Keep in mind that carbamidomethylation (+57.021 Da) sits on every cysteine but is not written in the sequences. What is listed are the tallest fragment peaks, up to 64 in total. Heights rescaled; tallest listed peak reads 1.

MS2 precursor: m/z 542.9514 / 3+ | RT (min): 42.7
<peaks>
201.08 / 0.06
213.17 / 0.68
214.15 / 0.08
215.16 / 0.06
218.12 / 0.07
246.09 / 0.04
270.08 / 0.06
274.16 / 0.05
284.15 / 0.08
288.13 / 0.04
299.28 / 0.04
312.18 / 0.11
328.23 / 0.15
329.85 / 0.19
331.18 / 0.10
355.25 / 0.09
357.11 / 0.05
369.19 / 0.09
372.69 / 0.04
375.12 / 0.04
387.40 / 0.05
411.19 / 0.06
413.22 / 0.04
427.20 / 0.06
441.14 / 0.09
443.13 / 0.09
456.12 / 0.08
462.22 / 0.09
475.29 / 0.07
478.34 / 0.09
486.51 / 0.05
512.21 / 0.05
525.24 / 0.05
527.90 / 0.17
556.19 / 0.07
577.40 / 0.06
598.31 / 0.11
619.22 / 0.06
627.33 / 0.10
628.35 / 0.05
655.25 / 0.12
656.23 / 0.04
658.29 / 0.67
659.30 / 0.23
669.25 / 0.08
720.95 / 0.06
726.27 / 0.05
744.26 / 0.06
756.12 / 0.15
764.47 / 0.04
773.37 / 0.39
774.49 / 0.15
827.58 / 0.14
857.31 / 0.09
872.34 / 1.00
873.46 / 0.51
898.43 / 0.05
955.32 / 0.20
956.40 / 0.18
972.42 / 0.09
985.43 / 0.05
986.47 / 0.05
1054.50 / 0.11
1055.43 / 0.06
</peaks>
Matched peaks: 284.15 y2, 355.25 y3, 598.31 y5, 669.25 y6, 827.58 y8, 898.43 y9, 955.32 y10, 478.34 y10++, 1054.50 y11, 527.90 y11++, 577.40 y12++, 720.95 y14++, 764.47 y15++, 456.12 b4-H2O, 756.12 y7 or y15-NH3++, 1055.43 y11 13C
Suggested sequence: VSWTVVGAASAGWAHK
Confidence in the match: 0.99
Mods: none
Formula: C75H111N21O20
Calculated mass: 1625.8314 Da
Mass error: +0.6 ppm
From protein: Aminopeptidase AmpS (ampS, P39762)
Protein positions: 140-155
Species: Bacillus subtilis
Observed mass: 1625.832 Da
Order not fixed by the main ion series: W3-T4, A9-S10, G12-W13, H15-K16

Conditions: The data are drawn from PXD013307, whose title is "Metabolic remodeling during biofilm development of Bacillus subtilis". The analysed material came from Bacillus subtilis subsp. subtilis NCIB 3610 = ATCC 6051 = DSM 10. Sample details: strain: NCIB 3610; material: pellicle biofilm cells; time: 32 h. Peptides were generated by digestion with trypsin. Fragmented by HCD. The fragment scans are low resolution (about ±0.5 m/z).